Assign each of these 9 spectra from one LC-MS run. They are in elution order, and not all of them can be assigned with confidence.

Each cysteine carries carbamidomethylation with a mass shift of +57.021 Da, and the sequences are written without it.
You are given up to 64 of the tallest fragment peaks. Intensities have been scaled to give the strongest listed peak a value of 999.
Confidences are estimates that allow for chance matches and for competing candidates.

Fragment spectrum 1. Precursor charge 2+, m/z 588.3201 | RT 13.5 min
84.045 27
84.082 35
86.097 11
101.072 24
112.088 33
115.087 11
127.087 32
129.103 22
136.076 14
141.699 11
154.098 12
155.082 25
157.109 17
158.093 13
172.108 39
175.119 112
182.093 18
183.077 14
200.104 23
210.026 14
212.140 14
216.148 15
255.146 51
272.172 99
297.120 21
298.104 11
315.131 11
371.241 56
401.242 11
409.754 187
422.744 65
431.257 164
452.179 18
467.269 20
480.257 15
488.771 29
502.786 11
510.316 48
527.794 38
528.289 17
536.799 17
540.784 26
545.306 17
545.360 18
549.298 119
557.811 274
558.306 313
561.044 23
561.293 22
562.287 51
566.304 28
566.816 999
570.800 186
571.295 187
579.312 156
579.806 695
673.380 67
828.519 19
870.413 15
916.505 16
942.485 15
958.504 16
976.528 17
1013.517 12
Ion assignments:
84.045	imm. Q-NH3
101.072	a1
112.088	imm. R-NH3
136.076	imm. Y
157.109	y1-H2O
158.093	y1-NH3
172.108	a2
175.119	y1
182.093	b2-H2O
183.077	b2-NH3
200.104	b2
255.146	y2-NH3
272.172	y2
297.120	b3-H2O
298.104	b3-NH3
315.131	b3
371.241	y3
422.744	y6-NH3++
431.257	y6++
480.257	y7-NH3++
488.771	y7++
510.316	y4-NH3
579.312	precursor-H2O++
579.806	precursor-NH3++
673.380	y5-NH3
976.528	y7
Best match: QADK[Carbamyl]YRVPR (0.90)
Matched intensity: 39%
Order taken from the database: Q1-A2, K4-R6

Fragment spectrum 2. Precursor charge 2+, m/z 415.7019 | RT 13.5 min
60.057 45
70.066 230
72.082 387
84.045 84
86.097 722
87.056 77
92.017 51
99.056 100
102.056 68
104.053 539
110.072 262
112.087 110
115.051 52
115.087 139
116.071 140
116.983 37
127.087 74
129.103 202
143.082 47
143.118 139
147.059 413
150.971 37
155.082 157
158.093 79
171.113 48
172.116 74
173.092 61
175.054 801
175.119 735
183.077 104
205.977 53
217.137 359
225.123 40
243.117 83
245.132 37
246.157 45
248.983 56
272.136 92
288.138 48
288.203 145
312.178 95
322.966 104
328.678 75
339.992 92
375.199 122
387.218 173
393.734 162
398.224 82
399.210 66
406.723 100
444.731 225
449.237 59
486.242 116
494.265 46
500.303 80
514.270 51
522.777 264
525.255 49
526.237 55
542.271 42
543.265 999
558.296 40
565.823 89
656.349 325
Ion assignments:
86.097	imm. L/I
104.053	imm. M
110.072	imm. H
112.087	imm. R-NH3
143.118	internal IG-CO
147.059	a1
158.093	y1-NH3
171.113	internal IG
175.054	b1
175.119	y1
272.136	y5++
288.138	b2
312.178	y2
328.678	y6++
399.210	y3
486.242	y4
525.255	y5-H2O
526.237	y5-NH3
543.265	y5
656.349	y6
Best match: [Carbamyl]-MIGSSHR (0.90)
Matched intensity: 55%
Order taken from the database: none

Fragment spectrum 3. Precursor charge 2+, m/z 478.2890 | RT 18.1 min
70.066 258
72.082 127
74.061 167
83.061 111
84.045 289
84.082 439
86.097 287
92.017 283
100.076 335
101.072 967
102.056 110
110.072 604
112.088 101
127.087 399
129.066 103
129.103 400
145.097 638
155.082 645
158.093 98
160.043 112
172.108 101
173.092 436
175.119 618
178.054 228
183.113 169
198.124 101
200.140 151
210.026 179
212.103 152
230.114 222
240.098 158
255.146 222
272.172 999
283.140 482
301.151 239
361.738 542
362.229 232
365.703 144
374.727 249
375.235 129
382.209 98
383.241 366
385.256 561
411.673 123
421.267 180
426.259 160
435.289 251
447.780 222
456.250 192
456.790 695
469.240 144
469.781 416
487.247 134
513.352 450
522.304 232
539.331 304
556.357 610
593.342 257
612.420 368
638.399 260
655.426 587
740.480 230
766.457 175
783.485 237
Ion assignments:
70.066	imm. P
72.082	imm. V
74.061	imm. T
84.045	imm. Q-NH3
86.097	imm. L/I
101.072	imm. Q
112.088	imm. R-NH3
145.097	a2
155.082	b2-H2O
158.093	y1-NH3
173.092	b2
175.119	y1
212.103	internal TQ-H2O
230.114	internal TQ
255.146	y2-NH3
272.172	y2
283.140	b3-H2O
301.151	b3
382.209	b4-H2O
385.256	y3
539.331	y4-NH3
556.357	y4
638.399	y5-NH3
655.426	y5
766.457	y6-NH3
783.485	y6
Best match: ATQVK[Carbamyl]LPR (0.90)
Matched intensity: 50%
Order taken from the database: A1-T2

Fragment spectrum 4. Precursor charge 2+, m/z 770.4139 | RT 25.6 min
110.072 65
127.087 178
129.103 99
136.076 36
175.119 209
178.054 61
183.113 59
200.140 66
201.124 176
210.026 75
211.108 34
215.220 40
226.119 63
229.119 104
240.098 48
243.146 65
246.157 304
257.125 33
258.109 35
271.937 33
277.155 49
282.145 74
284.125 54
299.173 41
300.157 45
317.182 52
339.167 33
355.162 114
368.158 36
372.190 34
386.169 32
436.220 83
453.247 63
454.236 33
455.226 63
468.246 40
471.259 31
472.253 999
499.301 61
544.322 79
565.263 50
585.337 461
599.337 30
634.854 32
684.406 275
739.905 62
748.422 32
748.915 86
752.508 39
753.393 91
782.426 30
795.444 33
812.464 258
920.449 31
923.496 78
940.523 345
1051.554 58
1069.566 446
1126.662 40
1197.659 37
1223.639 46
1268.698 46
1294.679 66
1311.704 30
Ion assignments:
175.119	y1
201.124	a2
211.108	b2-H2O
229.119	b2
240.098	internal EQ-H2O
243.146	internal AK[Carbamyl]
246.157	y2
257.125	internal QQ
258.109	internal EQ
282.145	b3-H2O
300.157	b3
368.158	internal EQQ-H2O
372.190	internal AK[Carbamyl]E
386.169	internal EQQ
453.247	b4-H2O
455.226	y4-NH3
471.259	b4
472.253	y4
585.337	y5
684.406	y6
795.444	y7-NH3
812.464	y7
923.496	y8-NH3
940.523	y8
1051.554	b9-NH3
1069.566	y9
1223.639	y10-NH3
1311.704	y11
Best match: EVAK[Carbamyl]EQQVLPEAR (0.90)
Matched intensity: 68%
Order taken from the database: E1-V2, P10-E11

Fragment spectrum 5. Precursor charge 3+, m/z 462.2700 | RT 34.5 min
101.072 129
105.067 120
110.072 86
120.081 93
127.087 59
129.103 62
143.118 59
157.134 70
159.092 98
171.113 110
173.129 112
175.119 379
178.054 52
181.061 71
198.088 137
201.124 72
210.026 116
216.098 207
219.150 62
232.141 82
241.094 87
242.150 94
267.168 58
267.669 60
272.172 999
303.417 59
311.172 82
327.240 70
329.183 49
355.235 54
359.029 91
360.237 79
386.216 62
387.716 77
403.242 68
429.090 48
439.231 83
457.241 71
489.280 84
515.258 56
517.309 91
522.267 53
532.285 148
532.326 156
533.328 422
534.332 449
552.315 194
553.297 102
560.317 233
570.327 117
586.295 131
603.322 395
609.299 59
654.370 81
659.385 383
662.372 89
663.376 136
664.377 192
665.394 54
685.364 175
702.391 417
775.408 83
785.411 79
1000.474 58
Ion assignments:
143.118	a2
171.113	b2
175.119	y1
232.141	y2
242.150	b3
311.172	internal INT-H2O
327.240	a4
329.183	internal INT
355.235	b4
386.216	y3-NH3
403.242	y3
515.258	y4-NH3
532.285	y4
552.315	b6-H2O
553.297	b6-NH3
570.327	b6
586.295	y5-NH3
603.322	y5
665.394	b7-H2O
685.364	y6-NH3
702.391	y6
Best match: IGAINTIVAEK[Carbamyl]GR (0.90)
Matched intensity: 33%
Order taken from the database: I1-G2, N5-T6

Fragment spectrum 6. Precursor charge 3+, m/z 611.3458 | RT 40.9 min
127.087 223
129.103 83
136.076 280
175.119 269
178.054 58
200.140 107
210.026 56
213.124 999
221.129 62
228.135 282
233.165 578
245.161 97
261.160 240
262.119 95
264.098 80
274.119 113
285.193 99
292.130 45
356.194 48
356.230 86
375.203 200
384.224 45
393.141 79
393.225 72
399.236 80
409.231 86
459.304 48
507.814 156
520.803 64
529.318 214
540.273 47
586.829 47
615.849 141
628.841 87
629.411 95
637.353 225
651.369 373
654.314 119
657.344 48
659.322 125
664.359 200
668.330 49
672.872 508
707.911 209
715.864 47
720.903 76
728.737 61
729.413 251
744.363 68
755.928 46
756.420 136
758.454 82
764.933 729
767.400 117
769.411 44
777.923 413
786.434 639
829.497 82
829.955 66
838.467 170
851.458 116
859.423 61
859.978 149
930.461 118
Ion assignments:
175.119	y1
200.140	internal NL-CO
228.135	internal NL
233.165	a2
261.160	b2
262.119	internal FN
285.193	internal IK[Carbamyl]
375.203	b3
520.803	y9-NH3++
529.318	y9++
586.829	y10++
628.841	y11-NH3++
637.353	y11++
657.344	y6-NH3
664.359	y12-NH3++
672.872	y12++
720.903	y13-NH3++
729.413	y13++
777.923	y14-NH3++
786.434	y14++
851.458	y15-NH3++
859.978	y15++
Best match: LFNLATDVIK[Carbamyl]QGGTRR (0.80)

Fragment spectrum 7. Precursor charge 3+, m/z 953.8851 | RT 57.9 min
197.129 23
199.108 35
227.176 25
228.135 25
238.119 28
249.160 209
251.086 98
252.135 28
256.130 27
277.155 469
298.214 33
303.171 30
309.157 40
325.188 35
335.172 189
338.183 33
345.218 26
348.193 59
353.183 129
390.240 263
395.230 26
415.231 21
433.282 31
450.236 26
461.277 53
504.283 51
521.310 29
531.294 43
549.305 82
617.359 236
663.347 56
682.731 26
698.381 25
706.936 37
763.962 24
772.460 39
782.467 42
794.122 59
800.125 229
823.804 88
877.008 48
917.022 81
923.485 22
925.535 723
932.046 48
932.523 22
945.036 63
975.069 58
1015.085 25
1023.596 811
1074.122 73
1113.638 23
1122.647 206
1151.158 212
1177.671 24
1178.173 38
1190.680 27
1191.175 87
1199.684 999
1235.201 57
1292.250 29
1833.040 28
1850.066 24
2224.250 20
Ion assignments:
197.129	internal PV
199.108	internal PT
227.176	internal LL
238.119	internal GPT-H2O
249.160	a2
252.135	internal PGP
256.130	internal GPT
277.155	b2
298.214	internal LLA
353.183	internal PGPT
390.240	b3
395.230	internal PTPV
433.282	a4
450.236	internal PGPTP
461.277	b4
549.305	internal PGPTPV
763.962	y13++
772.460	y6
823.804	y23+++
877.008	y15++
917.022	y16-NH3++
925.535	y16++
975.069	y17++
1015.085	y18-NH3++
1023.596	y18++
1074.122	y19++
1113.638	y20-H2O++
1122.647	y20++
1151.158	y21++
1190.680	y22-H2O++
1191.175	y22-NH3++
1199.684	y22++
1235.201	y23++
1833.040	y16-NH3
1850.066	y16
Best match: YLLAPGPTPVPPEVLLAMARPIIHHR picked at isotope +1 (0.90)
Matched intensity: 76%
Order taken from the database: Y1-L2, P12-E13, V14-R20, P21-R26

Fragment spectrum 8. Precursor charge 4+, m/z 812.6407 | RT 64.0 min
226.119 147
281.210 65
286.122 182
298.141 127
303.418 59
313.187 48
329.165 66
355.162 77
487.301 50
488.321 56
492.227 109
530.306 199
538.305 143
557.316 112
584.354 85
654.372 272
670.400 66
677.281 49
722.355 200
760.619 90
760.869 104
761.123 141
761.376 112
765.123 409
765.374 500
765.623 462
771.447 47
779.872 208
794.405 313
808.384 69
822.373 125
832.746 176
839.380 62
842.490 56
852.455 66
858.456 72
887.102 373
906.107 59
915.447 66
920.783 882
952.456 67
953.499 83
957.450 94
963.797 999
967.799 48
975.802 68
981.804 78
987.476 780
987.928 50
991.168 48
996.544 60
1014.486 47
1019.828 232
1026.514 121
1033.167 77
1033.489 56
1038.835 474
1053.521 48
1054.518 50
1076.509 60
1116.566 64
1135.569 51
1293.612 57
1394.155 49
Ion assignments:
226.119	internal GPA
286.122	b3
298.141	internal PAE
355.162	internal GPAE
492.227	y4
677.281	internal PAETYD
722.355	y12++
761.376	y19+++
765.123	y26++++
765.374	b20+++
794.405	y20+++
832.746	y21+++
839.380	y7
887.102	y22+++
920.783	y23+++
952.456	y8
957.450	y16++
963.797	y24+++
987.476	y25+++
1019.828	y26+++
1038.835	y27+++
1076.509	y18-NH3++
Best match: MGPAETYDVIVRPEEDRAYTIFAEAMDR picked at isotope +2 (0.99)
Matched intensity: 63%
Order taken from the database: I10-R12, P13-D16, R17-T20, F22-E24, A25-R28

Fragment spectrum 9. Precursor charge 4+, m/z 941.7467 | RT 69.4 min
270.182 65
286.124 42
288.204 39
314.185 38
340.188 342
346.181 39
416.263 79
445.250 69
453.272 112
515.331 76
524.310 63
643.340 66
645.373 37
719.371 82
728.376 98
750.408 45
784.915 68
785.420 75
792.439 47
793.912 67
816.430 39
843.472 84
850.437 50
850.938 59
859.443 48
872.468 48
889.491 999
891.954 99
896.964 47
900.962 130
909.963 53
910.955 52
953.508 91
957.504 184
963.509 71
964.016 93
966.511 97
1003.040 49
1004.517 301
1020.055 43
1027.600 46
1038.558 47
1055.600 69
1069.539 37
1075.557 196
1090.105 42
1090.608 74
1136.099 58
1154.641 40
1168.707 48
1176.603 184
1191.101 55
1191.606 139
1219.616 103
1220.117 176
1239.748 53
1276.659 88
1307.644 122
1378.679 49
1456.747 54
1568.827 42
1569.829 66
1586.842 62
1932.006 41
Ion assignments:
286.124	internal MPG
288.204	y2
340.188	internal PLE
346.181	b3
416.263	y3
445.250	y7++
453.272	internal IPLE
515.331	y4
524.310	internal PLELA
750.408	b14++
792.439	y6
850.437	b16-H2O++
850.938	b16-H2O++ iso1
859.443	b16++
872.468	y7-NH3
889.491	y7
900.962	b17-H2O++
909.963	b17++
957.504	b18-H2O++
963.509	y17-H2O++
964.016	y17-H2O++ iso1
966.511	b18++
1004.517	y8
1075.557	y9
1136.099	b21++
1176.603	y10
1307.644	y11
1378.679	y12
1932.006	b18
Best match: TLMPGLIDAHTHIVMSTIPLELAMTADPNYVQLR picked at isotope +2 (0.85)
Matched intensity: 61%
Order taken from the database: T1-M3, P4-V14, M15-S16, P19-E21, N29-Y30, L33-R34

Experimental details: Organism(s): Candidatus Nitrospira inopinata. Cells lysed in urea/thiourea, reduced with DTT, alkylated with iodoacetamide, trypsin digested, desalted on C18 ZipTips; nanoLC-MS on Q Exactive HF, Orbitrap MS 350-1550 m/z at 120,000 resolution. Digestion: trypsin. Tandem mass spectra were obtained on Q Exactive HF by means of HCD fragmentation.